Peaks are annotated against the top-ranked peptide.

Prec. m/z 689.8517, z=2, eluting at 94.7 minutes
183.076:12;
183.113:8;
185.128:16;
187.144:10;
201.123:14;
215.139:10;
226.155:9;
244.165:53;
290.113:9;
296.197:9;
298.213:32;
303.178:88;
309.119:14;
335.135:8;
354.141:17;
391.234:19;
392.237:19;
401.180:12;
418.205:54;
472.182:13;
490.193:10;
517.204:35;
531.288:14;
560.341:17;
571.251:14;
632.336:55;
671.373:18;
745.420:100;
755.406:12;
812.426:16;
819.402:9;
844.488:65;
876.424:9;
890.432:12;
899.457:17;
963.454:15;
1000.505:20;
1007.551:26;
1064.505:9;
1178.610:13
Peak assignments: 303.178 y3 +GAR; 418.205 y4 +N(deam); 531.288 y5 +I; 632.336 y6 +T; 745.420 y7 +I; 844.488 y8 +V; 1007.551 y9 +Y; 1178.610 y11 +GN; 401.180 y4-NH3; 183.076 b2-H2O; 354.141 b4-H2O; 517.204 b5-H2O; 187.144 IT-CO internal; 215.139 IT internal; 335.135 GNY internal
Peptide call: EAGNYVITIN(deam)GAR 99%
Molecular formula: C59H95N17O21; Monoisotopic mass: 1377.6888 Da; Precursor error: +0.0 ppm; Intensity explained: 57%; Backbone bonds with an ion: 8 of 12; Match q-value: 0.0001; Order not fixed by the main ion series: E1-A2, G3-N4, G11-R13

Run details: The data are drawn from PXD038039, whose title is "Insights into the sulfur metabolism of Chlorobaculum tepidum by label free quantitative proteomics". Sample species: Chlorobaculum tepidum TLS. The sample: material: whole cell lysate; time: 40 hours post incubation. Cleavage enzyme: trypsin. Tandem mass spectra were obtained by HCD.